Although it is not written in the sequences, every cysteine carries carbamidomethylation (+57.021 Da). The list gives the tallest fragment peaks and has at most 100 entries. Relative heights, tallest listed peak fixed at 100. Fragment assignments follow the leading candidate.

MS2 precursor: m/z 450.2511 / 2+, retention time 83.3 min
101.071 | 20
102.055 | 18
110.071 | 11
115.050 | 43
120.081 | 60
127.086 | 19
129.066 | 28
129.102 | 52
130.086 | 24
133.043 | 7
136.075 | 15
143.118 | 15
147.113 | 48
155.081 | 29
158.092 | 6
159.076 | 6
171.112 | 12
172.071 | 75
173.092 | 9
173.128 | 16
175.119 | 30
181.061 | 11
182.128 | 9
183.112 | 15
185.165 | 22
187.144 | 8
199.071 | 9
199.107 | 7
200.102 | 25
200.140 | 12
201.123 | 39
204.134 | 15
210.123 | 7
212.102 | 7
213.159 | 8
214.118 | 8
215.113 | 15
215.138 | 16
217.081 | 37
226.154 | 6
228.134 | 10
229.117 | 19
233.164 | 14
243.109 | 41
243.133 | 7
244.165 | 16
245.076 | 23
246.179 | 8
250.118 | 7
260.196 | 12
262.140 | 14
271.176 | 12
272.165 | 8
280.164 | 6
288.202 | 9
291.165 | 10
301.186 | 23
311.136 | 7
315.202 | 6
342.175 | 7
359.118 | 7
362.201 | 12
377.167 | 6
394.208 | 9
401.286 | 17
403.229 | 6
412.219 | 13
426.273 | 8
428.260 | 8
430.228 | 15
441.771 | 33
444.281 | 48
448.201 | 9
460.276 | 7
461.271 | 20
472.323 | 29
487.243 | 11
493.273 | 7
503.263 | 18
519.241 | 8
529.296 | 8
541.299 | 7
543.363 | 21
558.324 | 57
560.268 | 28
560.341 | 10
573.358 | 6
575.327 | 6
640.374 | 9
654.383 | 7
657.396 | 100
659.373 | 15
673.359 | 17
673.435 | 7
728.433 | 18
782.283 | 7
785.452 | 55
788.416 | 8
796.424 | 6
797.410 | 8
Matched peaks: 115.050 b1+, 129.102 y1-H2O+, 130.086 y1-NH3+, 147.113 y1+, 172.071 b2+, 215.113 a3+, 228.134 GAV internal, 243.109 b3+, 246.179 y2+, 342.175 b4+, 412.219 VNPT internal, 426.273 y4-H2O+, 444.281 y4+, 541.299 y5-NH3+, 558.324 y5+, 657.396 y6+, 728.433 y7+, 785.452 y8+
Likeliest peptide: (+43.01)-AGAVNPTVK
Chance of being right: 0.99
Mods: carbamylation on the N-terminus
Monoisotopic mass: 898.4872 Da
Error: +0.5 ppm
Share of listed intensity explained: 35%
Measured neutral mass: 898.488 Da
Order taken from the database: P6-T7

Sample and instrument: Source species: Homo sapiens. Experimental condition: material: primary fallopian tube epithelial cells. Proteins were digested with trypsin. Fragmented using HCD.